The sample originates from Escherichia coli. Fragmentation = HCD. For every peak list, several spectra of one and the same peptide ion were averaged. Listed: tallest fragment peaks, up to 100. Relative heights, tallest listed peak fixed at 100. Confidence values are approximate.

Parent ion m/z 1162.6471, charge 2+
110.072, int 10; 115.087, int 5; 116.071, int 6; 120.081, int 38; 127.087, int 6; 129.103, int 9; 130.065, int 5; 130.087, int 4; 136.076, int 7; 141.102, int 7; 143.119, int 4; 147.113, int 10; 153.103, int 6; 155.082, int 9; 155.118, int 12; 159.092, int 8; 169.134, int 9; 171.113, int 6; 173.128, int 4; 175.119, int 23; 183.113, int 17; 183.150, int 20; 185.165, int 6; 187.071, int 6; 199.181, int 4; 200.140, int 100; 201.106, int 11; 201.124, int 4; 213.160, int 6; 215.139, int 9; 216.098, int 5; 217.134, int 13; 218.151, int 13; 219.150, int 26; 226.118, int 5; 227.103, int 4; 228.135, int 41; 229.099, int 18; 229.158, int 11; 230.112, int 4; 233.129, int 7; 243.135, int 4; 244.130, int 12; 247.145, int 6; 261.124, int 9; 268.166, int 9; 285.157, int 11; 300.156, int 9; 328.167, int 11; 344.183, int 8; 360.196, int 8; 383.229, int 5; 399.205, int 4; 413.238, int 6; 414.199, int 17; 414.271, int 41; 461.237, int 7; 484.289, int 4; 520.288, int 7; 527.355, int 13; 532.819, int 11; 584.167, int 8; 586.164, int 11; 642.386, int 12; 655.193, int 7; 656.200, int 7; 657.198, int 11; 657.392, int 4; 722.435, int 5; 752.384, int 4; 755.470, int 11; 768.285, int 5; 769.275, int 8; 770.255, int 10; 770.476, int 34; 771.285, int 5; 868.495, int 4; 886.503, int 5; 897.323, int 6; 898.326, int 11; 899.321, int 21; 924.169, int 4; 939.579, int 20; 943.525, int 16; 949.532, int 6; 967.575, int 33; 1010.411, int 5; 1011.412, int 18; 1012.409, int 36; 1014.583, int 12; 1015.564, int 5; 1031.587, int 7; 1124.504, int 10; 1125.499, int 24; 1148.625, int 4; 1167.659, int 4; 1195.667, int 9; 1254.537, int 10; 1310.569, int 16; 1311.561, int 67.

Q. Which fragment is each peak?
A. 200.140 -> y(2)-H2O | 228.135 -> int(VAG) | 414.271 -> y(4) | 120.081 -> imm F | 967.575 -> b(9) | 219.150 -> a(2) | 939.579 -> a(9) | 943.525 -> y(9) | 218.151 -> y(2) | 527.355 -> y(5) | 1014.583 -> y(10) | 642.386 -> y(6) | 755.470 -> y(7) | 147.113 -> y(1) | 129.103 -> y(1)-H2O | 268.166 -> int(PVA) | 247.145 -> b(2) | 886.503 -> y(8) | 201.124 -> y(2)-NH3 | 130.087 -> y(1)-NH3 | 868.495 -> b(8)

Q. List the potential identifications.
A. FVGPTRPLVPM[Oxidation]VAGMLDLPVAK, 98%

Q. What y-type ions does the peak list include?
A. y1, y2, y4, y5, y6, y7, y8, y9 and y10.